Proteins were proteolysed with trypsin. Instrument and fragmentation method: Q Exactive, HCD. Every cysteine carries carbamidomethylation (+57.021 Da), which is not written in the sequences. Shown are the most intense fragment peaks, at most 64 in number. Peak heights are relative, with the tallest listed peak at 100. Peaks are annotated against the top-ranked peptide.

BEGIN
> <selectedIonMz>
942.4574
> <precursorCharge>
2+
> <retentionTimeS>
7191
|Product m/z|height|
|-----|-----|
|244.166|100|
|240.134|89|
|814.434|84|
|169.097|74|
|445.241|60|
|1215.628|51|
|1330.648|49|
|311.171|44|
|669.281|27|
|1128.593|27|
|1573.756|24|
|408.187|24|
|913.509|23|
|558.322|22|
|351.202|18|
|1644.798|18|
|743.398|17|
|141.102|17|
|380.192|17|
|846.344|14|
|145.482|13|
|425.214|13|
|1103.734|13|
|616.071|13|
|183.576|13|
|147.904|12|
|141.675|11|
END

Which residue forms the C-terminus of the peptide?
Lysine (K).

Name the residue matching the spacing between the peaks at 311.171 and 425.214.
It works out to 114.043, which fits asparagine (N) (residue mass 114.043).

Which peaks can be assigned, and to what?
{"141.102": "a2+", "169.097": "b2+", "240.134": "b3+", "244.166": "y2+", "311.171": "b4+", "408.187": "b5-NH3+", "425.214": "b5+", "445.241": "y4+", "558.322": "y5+", "669.281": "b7+", "743.398": "y7+", "814.434": "y8+", "913.509": "y9+", "1128.593": "y11+", "1215.628": "y12+", "1330.648": "y13+", "1573.756": "y15+", "1644.798": "y16+"}

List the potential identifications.
  PAAANEDSSQVANALSNPK: firm, 99%

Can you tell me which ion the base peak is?
The peak at m/z 244.166 is the ion y2+, which here means the last 2 residues (PK), charge 1+.

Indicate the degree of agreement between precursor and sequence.
Compared with the calculated m/z (942.4583), the error amounts to -1.0 ppm.